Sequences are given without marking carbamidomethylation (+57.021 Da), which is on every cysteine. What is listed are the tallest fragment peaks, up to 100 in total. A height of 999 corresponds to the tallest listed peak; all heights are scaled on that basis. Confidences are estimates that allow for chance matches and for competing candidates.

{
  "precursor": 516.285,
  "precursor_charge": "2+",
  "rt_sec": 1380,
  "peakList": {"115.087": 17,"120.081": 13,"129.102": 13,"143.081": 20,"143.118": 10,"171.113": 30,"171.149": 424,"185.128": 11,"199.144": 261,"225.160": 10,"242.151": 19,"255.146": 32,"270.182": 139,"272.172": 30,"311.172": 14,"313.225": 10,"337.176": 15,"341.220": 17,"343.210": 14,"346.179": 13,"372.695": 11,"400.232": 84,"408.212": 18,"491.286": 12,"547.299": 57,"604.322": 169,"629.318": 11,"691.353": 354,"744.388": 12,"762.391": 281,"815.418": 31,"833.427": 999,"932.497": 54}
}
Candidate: VVAASGFGAPR [confident]
Molecular formula: C46H74N14O13
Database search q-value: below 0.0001
Species: Ferrimicrobium acidiphilum
Measured neutral mass: 1030.555 Da
Assigned peaks: 272.172 -> y2, 343.210 -> y3, 400.232 -> y4, 547.299 -> y5, 604.322 -> y6, 691.353 -> y7, 346.179 -> y7(2+), 762.391 -> y8, 833.427 -> y9, 932.497 -> y10, 199.144 -> b2, 270.182 -> b3, 341.220 -> b4, 255.146 -> y2-NH3, 337.176 -> y7-H2O(2+), 372.695 -> y8-H2O(2+), 815.418 -> y9-H2O, 408.212 -> y9-H2O(2+), 171.149 -> a2, 313.225 -> a4, 115.087 -> internal AA-CO, 143.081 -> internal AA, 143.118 -> internal VA-CO, 171.113 -> internal VA, 242.151 -> internal VAA, 120.081 -> imm. F

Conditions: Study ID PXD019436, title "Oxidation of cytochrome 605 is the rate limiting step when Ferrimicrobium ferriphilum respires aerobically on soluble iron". Taxonomy: Ferrimicrobium acidiphilum DSM 19497. The protease here was trypsin. Instrument: Orbitrap Fusion; fragmentation: HCD.